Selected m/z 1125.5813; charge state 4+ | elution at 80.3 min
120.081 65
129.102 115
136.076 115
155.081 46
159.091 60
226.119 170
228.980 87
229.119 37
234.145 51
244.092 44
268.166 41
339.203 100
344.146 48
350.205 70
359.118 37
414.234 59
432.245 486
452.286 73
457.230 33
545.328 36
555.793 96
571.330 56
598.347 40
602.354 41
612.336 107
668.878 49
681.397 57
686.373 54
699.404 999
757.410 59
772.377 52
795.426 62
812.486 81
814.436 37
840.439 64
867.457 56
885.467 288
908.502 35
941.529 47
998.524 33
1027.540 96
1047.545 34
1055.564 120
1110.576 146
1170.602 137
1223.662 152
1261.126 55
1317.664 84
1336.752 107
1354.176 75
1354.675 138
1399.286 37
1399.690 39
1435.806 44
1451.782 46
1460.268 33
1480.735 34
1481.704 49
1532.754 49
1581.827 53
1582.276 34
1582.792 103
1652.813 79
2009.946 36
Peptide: LKESIDAGAPQLIVEDLWDLLQYHVATYFDNEIPGLPTSK
Probability: 99%
PTMs: none | Theoretical neutral mass: 4498.2948 Da | Error: +0.3 ppm | Intensity explained: 85% | Cleavages seen: 24 of 39 | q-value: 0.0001 | Neutral mass: 4498.296 Da | Order taken from the database: L1-D6, P10-Q11, E15-D16, L20-V25, A26-T27, P37-T38, S39-K40
Peaks accounted for:
120.081 65 F immonium
129.102 115 y1-H2O
136.076 115 Y immonium
155.081 46 internal-PG
159.091 60 W immonium
226.119 170 internal-PQ
228.980 87 ?
229.119 37 internal-ID
234.145 51 y2
244.092 44 internal-NE
268.166 41 internal-IPG
339.203 100 internal-PQL
344.146 48 internal-VED
350.205 70 y7++
359.118 37 internal-DNE
414.234 59 y4-H2O
432.245 486 y4
452.286 73 internal-PQLI
457.230 33 internal-IVED
545.328 36 y5
555.793 96 b11++
571.330 56 ?
598.347 40 ?
602.354 41 y6
612.336 107 b12++
668.878 49 b13++
681.397 57 y7-H2O
686.373 54 b6
699.404 999 y7
757.410 59 b7
772.377 52 ?
795.426 62 ?
812.486 81 y8
814.436 37 b8
840.439 64 b16++
867.457 56 b9-H2O
885.467 288 b9
908.502 35 ?
941.529 47 y9
998.524 33 ?
1027.540 96 ?
1047.545 34 b19++
1055.564 120 y10
1110.576 146 b11
1170.602 137 y11
1223.662 152 b12
1261.126 55 y22++
1317.664 84 y12
1336.752 107 b13
1354.176 75 y23++
1354.675 138 y23++ isotope
1399.286 37 ?
1399.690 39 ?
1435.806 44 b14
1451.782 46 ?
1460.268 33 ?
1480.735 34 y13
1481.704 49 ?
1532.754 49 y26++
1581.827 53 ?
1582.276 34 y27++
1582.792 103 ?
1652.813 79 y15
2009.946 36 ?

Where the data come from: Experimental condition: organism: Metallosphaera javensis; material: whole cells; treatment: none (host monoculture). Digestion was done with trypsin. Instrument: Orbitrap Exploris 480 (fragmentation by HCD).